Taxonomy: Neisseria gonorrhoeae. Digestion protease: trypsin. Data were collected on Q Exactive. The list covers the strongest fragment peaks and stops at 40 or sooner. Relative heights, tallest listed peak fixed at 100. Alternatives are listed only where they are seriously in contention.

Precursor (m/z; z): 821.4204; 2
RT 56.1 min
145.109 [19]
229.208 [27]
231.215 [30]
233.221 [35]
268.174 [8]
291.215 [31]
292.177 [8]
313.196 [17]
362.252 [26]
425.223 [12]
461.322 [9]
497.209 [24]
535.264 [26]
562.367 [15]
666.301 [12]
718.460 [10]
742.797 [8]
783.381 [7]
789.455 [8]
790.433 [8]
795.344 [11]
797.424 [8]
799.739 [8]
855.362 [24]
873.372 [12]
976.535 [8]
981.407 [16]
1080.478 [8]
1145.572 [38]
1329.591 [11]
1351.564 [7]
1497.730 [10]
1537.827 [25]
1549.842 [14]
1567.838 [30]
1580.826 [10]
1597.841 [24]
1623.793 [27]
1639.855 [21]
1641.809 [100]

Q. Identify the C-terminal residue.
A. Lysine (K)

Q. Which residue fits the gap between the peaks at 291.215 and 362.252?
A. The separation is 71.037, consistent with alanine (A) at residue mass 71.037.

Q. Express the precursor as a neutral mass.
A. By the relation M = (m/z − 1.00728) × 2, M is 1640.826 Da.

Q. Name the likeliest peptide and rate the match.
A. (itraq4)-FENMEEGVTVAK(itraq4) [very strong]

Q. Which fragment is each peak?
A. 291.22 -> y1, 362.25 -> y2, 535.26 -> b3, 145.11 -> whole tag, 981.41 -> b7, 562.37 -> y4, 666.30 -> b4, 795.34 -> b5, 718.46 -> y6, 461.32 -> y3, 1080.48 -> b8, 292.18 -> b1, 976.54 -> y8

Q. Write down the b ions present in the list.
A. b1, b3, b4, b5, b7 and b8.